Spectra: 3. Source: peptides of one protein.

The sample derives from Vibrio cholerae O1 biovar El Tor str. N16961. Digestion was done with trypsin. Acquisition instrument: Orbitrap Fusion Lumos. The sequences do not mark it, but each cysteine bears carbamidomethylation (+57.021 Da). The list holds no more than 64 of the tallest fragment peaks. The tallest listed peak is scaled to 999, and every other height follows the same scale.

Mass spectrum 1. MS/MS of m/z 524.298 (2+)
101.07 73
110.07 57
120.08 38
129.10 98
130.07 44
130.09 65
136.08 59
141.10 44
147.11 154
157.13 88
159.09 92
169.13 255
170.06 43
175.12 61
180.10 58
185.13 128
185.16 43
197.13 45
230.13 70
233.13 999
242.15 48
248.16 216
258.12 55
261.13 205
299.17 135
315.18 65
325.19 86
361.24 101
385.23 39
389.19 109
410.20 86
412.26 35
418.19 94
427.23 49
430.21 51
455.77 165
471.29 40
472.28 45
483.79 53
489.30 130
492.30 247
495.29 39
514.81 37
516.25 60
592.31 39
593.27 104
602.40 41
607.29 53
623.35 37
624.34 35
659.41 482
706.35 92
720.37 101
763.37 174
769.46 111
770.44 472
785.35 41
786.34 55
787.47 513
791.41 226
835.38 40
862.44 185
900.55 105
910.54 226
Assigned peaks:
m/z 233.13: a2
m/z 787.47: y7
m/z 659.41: y6
m/z 770.44: y7-NH3
m/z 492.30: prec-CH4SO(2+)
m/z 248.16: y2
m/z 261.13: b2
m/z 147.11: y1
m/z 299.17: int IQG
m/z 489.30: y4
m/z 769.46: y7-H2O
m/z 389.19: b3
m/z 900.55: y8
m/z 361.24: y3
m/z 129.10: y1-H2O
m/z 325.19: b3-CH4SO
m/z 101.07: imm Q
m/z 130.09: y1-NH3
m/z 427.23: int QGIQ
m/z 242.15: int IQ
m/z 472.28: y4-NH3
m/z 197.13: b2-CH4SO
m/z 471.29: y4-H2O
m/z 495.29: b5-CH4SO
m/z 385.23: y7-H2O(2+)
m/z 623.35: b6-CH4SO
m/z 412.26: int IQGI
Assignment: M(ox)IQGIQITK
Probability correct: 99%
Next best: nothing close

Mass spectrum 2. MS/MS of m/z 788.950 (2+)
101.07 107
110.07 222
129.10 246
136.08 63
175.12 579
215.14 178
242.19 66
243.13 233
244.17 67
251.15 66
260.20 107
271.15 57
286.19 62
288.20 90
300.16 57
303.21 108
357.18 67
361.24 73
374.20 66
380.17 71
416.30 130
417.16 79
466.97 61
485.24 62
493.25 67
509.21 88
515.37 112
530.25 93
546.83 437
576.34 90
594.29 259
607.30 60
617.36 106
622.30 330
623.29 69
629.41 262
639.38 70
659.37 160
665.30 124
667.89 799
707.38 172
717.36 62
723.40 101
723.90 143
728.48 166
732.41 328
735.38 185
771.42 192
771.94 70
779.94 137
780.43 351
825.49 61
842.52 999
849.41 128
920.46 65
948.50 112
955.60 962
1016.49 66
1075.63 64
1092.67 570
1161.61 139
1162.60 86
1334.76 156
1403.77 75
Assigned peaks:
m/z 842.52: y7
m/z 955.60: y8
m/z 667.89: y12(2+)
m/z 175.12: y1
m/z 1092.67: y9
m/z 546.83: y9(2+)
m/z 780.43: prec-NH3(2+)
m/z 622.30: b6
m/z 732.41: y13(2+)
m/z 629.41: y5
m/z 243.13: b2
m/z 110.07: imm H
m/z 735.38: b7
m/z 215.14: a2
m/z 707.38: a7
m/z 728.48: y6
m/z 659.37: y12-NH3(2+)
m/z 1334.76: y12
m/z 723.90: y13-NH3(2+)
m/z 1161.61: b11
m/z 779.94: prec-H2O(2+)
m/z 416.30: y3
m/z 849.41: b8
m/z 948.50: b9
m/z 515.37: y4
m/z 303.21: y2
m/z 101.07: imm Q
m/z 723.40: y13-H2O(2+)
m/z 380.17: int GGQH
m/z 639.38: y11(2+)
m/z 493.25: int QHLN
m/z 357.18: b4
m/z 242.19: int LK
m/z 251.15: int HL
m/z 1075.63: y9-NH3
m/z 286.19: y2-NH3
m/z 485.24: b5
m/z 825.49: y7-NH3
m/z 300.16: b3
Assignment: IEGGQHLNVNVLKR
Probability correct: 99%
Next best: nothing close

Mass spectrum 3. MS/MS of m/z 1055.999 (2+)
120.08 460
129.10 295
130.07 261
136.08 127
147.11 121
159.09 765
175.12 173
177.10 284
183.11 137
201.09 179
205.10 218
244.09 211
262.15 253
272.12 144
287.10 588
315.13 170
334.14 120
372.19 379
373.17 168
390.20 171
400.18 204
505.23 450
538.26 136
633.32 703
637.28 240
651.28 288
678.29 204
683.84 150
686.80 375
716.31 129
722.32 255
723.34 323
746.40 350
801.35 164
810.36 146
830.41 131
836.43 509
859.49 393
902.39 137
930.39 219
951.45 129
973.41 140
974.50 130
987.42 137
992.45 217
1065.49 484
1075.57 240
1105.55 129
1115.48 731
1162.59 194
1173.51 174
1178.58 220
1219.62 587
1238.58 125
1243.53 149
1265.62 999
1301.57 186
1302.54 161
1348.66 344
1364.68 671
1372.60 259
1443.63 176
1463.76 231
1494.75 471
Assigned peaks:
m/z 1265.62: y11
m/z 1364.68: y12
m/z 836.43: y7
m/z 1065.49: y9
m/z 120.08: imm F
m/z 723.34: y6
m/z 177.10: a2
m/z 262.15: y2
m/z 1463.76: y13
m/z 1178.58: y10
m/z 205.10: b2
m/z 400.18: int NDLG
m/z 175.12: y1
m/z 315.13: int ADQ
m/z 538.26: y4
m/z 951.45: y8
m/z 334.14: b3
Assignment: GFEADQVVSINDLGQFESR
Probability correct: 90%
Next best: nothing close
Further peaks fit a co-eluting peptide: NGNIYTHEGEWAAEVGAFGSTDLLKDQDK, charge 3, m/z 1055.83; its peaks: y1 147.11, y3 390.20, y4 505.23, y5 633.32, y6 746.40, y7 859.49, y9 1075.57, b10 1115.48, y10 1162.59, y11 1219.62, b12 1372.60, b13 1443.63, y14 1494.75

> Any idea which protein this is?
Autonomous glycyl radical cofactor (grcA, Q9KPK6).

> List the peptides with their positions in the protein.
MIQGIQITK (1-9), GFEADQVVSINDLGQFESR (37-55), IEGGQHLNVNVLKR (65-78).

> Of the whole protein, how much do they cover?
The peptides include 42 of the 125 residues of the protein (34%).